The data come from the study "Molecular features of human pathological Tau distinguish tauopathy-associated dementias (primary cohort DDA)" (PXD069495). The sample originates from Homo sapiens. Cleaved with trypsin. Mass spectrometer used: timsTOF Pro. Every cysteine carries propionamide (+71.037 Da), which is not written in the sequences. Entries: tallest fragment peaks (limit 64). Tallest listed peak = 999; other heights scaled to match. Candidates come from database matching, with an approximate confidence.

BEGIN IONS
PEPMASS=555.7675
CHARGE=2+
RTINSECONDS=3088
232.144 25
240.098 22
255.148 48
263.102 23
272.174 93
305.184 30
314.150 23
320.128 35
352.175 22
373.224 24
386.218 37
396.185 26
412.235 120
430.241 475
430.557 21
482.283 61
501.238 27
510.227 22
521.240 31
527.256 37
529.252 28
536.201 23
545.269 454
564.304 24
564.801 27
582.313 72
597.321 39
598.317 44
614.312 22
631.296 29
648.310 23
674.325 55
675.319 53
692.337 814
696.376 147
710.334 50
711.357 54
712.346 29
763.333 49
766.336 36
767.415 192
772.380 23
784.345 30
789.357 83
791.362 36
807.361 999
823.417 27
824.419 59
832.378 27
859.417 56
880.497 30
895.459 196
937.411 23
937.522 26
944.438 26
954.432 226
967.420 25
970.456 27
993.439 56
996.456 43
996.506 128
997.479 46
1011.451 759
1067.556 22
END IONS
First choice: VGFDFDGTPR (confident, 99%)
Modifications: none
Chemical formula: C50H71N13O16
Theoretical neutral mass: 1109.5142 Da
Error: +5.6 ppm
Taxon: Homo sapiens
Peptide ends: one end was not made by the enzyme
Residues the ladder does not order: P9-R10
Fragment assignments: 272.174 [y(2)] | 373.224 [y(3)] | 430.241 [y(4)] | 545.269 [y(5)] | 692.337 [y(6)] | 807.361 [y(7)] | 954.432 [y(8)] | 1011.451 [y(9)] | 255.148 [y(2)-NH3] | 412.235 [y(4)-H2O] | 527.256 [y(5)-H2O] | 674.325 [y(6)-H2O] | 675.319 [y(6)-NH3] | 789.357 [y(7)-H2O] | 937.411 [y(8)-NH3] | 993.439 [y(9)-H2O] | 263.102 [int. FD]